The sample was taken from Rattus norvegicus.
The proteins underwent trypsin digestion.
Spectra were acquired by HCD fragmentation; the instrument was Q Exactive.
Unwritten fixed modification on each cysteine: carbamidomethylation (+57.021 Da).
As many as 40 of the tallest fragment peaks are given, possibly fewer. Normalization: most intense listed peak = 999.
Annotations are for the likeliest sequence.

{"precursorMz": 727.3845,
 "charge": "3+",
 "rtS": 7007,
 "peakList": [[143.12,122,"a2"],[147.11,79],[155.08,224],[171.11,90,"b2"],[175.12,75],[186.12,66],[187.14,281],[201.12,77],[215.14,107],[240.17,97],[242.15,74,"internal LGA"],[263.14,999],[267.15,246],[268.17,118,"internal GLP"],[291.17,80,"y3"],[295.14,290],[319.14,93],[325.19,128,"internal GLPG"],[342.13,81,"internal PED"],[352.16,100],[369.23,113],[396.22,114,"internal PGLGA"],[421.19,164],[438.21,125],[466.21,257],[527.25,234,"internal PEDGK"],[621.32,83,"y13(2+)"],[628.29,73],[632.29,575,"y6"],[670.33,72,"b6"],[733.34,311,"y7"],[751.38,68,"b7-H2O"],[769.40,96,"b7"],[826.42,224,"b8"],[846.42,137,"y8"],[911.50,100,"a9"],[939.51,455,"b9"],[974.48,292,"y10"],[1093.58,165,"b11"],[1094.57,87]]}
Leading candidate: AVFQHSVGLPGLGALTPEDGKS - confident
Mods: none | Calculated monoisotopic mass: 2179.1273 Da | Precursor error: +2.0 ppm | Protein: Protein ABHD1 (Abhd1, Q5RK23) | Protein positions: 391-412 | Taxon: Rattus norvegicus | Measured neutral mass: 2179.132 Da